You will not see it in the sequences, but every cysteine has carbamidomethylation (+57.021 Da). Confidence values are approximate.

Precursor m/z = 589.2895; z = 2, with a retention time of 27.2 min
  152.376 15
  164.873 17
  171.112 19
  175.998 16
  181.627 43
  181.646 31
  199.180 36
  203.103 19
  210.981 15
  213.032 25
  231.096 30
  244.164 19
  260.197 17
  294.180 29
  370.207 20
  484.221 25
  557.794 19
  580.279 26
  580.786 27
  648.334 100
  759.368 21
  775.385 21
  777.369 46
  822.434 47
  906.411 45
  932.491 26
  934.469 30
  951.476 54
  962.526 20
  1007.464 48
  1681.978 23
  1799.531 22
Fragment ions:
ion	m/z
b2	171.112
a3	244.164
y2	294.180
parent-H2O 2+	580.279
parent-H2O 2+ M+1	580.786
y6	648.334
y7-H2O	759.368
y7	777.369
y8	906.411
y9	1007.464
Candidates, best first:
1) GLTEEPAADFK (99%)
Precursor error: -1.5 ppm; Share of listed intensity explained: 40%; Bond coverage: 5 of 10; Source protein: Vesicle-associated membrane protein-associated protein SCS2 (SCS2, P40075); Position in protein: 70-80; Neutral mass: 1176.564 Da; Stretches of unproven order: G1-L2, P6-D9, F10-K11

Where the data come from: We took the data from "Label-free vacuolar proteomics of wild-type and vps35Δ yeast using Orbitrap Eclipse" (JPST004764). Sample from Saccharomyces cerevisiae. Recorded for this sample: strain: BY4741; material: isolated vacuoles; genotype: wild type; time: stationary phase. Proteolysis: trypsin. Instrument: Orbitrap Eclipse (fragmentation by HCD).